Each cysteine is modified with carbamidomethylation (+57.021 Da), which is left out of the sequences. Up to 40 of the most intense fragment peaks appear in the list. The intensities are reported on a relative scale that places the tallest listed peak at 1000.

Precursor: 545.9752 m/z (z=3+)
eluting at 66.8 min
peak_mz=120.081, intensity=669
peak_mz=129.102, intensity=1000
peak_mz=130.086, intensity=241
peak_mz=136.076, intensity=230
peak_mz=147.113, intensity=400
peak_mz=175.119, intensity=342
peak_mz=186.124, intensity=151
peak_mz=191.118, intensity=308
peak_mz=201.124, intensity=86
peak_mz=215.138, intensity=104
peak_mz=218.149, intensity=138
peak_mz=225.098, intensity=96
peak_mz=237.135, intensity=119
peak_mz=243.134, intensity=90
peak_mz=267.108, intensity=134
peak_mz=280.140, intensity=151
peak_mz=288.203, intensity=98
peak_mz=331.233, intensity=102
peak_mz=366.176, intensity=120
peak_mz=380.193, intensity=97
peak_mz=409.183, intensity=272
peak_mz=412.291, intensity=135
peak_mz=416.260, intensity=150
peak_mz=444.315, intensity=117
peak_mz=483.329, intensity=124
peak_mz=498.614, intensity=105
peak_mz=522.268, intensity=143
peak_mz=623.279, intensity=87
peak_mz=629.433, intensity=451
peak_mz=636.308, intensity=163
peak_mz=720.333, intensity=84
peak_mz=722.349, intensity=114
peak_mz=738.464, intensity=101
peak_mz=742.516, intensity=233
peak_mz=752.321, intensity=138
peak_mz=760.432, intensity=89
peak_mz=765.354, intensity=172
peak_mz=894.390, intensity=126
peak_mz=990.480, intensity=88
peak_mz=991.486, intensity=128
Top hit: (+43.01)-VHELNEEIGKLLAK
Estimated probability: 0.99
Other candidates: none
Mods: carbamylation on the N-terminus | Molecular formula: C72H122N20O23 | Bond coverage: 12 of 13
Ions assigned:
* 129.102 = y1-H2O
* 130.086 = y1-NH3
* 147.113 = y1
* 201.124 = y2-NH3
* 218.149 = y2
* 280.140 = b2
* 331.233 = y3
* 380.193 = int(HEL)
* 409.183 = b3
* 412.291 = int(IGKL)
* 444.315 = y4
* 498.614 = y13^3
* 522.268 = b4
* 629.433 = y6
* 636.308 = b5
* 742.516 = y7
* 765.354 = b6
* 894.390 = b7

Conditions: The sample is from Homo sapiens. Recorded for this sample: clinical group: histologically normal; time: adult; material: natural killer cells; extract: basic reversed-phase peptide fractionation; method: basic reversed-phase fractionation, LTQ Orbitrap Elite; fraction: 25. For digestion, trypsin was used. Fragmented by HCD.